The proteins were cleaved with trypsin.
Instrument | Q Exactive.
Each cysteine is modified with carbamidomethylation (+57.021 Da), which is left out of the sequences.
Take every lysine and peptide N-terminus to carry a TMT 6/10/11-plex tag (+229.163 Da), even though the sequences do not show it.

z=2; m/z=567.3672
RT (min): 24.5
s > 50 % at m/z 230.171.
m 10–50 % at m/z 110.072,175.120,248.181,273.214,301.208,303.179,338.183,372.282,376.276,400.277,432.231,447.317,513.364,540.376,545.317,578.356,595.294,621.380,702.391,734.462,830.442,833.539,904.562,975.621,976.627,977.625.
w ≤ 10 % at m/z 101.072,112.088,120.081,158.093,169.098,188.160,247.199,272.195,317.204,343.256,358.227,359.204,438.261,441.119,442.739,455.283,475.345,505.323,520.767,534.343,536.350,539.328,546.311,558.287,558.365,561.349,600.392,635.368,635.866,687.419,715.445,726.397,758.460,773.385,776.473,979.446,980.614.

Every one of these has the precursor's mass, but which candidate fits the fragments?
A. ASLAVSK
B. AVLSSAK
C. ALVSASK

B
b and y ions matched in the spectrum: 4 for A, 12 for B and 8 for C.

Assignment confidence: 99%
Fragment matches: y1 (376.276) | y2 (447.317) | y3 (534.343) | y4 (621.380) | y5 (734.462) | y6 (833.539) | b1 (301.208) | b2 (400.277) | b3 (513.364) | b4 (600.392) | b5 (687.419) | b6 (758.460) | a1 (273.214) | a2 (372.282) | p-H2O(2+) (558.365) | cleaved tag (230.171)